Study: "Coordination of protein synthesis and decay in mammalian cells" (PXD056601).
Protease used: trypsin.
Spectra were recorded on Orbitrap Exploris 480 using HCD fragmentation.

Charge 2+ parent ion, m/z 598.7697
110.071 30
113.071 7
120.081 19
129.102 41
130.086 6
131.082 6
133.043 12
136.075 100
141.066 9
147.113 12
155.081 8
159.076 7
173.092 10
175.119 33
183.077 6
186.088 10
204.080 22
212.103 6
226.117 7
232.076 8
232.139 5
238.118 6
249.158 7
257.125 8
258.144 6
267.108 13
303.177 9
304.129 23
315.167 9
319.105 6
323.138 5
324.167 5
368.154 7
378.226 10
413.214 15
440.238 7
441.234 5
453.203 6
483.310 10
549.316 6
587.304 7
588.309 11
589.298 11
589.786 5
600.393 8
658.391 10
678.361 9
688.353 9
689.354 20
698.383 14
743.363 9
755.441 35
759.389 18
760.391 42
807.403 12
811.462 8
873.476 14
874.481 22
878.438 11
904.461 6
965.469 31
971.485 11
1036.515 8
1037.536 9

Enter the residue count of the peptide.
The peptide has 10 residues.

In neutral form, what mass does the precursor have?
1195.525 Da [(m/z − 1.00728) × 2].

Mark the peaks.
[(120.081, "Imm-F"), (133.043, "a1"), (175.119, "y1"), (204.080, "a2"), (232.076, "b2"), (303.177, "y2"), (319.105, "b3"), (549.316, "y4"), (678.361, "y5"), (807.403, "y6"), (878.438, "y7"), (965.469, "y8"), (1036.515, "y9")]

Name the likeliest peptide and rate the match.
C(cam)ASAEEFVQR
ID confidence: 0.99
Likely interfering peptide: GTYLATFHQR (2+), giving b2 159.076, y3 440.238, y4 587.304, y5 688.353, y6 759.389